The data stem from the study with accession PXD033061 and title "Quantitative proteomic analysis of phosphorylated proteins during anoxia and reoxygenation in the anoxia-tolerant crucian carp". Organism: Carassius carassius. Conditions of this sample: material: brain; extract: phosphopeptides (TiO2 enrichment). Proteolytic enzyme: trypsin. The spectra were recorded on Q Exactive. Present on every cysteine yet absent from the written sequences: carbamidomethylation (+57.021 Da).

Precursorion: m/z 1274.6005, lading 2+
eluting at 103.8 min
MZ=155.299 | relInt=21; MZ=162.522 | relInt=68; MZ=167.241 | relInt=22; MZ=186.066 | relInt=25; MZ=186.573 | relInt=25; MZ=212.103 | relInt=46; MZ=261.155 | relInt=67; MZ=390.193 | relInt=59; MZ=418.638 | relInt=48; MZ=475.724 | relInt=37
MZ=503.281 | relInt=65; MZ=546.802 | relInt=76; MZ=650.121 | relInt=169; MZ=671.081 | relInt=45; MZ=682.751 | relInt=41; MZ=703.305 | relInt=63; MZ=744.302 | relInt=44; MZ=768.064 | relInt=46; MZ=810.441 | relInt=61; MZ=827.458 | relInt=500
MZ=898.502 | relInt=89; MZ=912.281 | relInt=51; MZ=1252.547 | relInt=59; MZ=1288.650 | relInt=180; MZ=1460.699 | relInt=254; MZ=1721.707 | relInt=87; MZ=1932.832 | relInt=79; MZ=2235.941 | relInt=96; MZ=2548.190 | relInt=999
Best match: [-17.0265]-QKYGQDATNVGDEGGFAPNILENK
ID confidence: 90%
Modified residues: cyclisation to pyroglutamate on the N-terminus; Theoretical neutral mass: 2547.1878 Da; Mass error: -0.5 ppm; Share of listed intensity explained: 72%; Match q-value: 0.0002; Order taken from the database: Q1-D6, A7-V10, G11-D12, E13-F16, P18-N19, N23-K24
Fragment assignments: y2 261.155; y3 390.193; y4 503.281; y7 827.458; y8 898.502; y12 1288.650; y14 1460.699; b6 703.305; b19 1932.832; y7-NH3 810.441; precursor 2548.190; int. PN 212.103